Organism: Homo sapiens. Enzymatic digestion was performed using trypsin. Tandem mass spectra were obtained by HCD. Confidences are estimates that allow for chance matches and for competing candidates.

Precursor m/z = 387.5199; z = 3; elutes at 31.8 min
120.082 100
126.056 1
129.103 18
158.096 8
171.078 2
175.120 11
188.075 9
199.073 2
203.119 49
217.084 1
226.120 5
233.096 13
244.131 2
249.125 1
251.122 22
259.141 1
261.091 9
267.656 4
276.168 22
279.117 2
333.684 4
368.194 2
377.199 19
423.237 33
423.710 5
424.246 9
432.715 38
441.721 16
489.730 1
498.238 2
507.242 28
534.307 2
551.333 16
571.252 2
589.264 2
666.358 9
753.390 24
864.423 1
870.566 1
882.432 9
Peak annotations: imm(F) (120.082), y_3-18(2+) (203.119), y_7-18(2+) (432.715), y_3 (423.237), y_8(2+) (507.242), y_6 (753.390), y_2 (276.168), a_2 (251.122), y_6(2+) (377.199), y_4 (551.333), y_7(2+) (441.721), ME-28 internal (233.096), y_1 (175.120), y_7 (882.432), y_5 (666.358), ME internal (261.091), y_5(2+) (333.684), y_4-17(2+) (267.656), y_6-18(2+) (368.194), DK internal (244.131), y_8-18(2+) (498.238), y_4-17 (534.307), b_2 (279.117), ES-18 internal (199.073), y_7-18 (864.423), y_2-17 (259.141), ES internal (217.084), FT internal (249.125)
Peptide matches:
1. FMESDKFTR (confidence 0.99)
Chemical formula: C51H77N13O16S
Theoretical neutral mass: 1159.5332 Da
Observed mass: 1159.538 Da
Order not fixed by the main ion series: none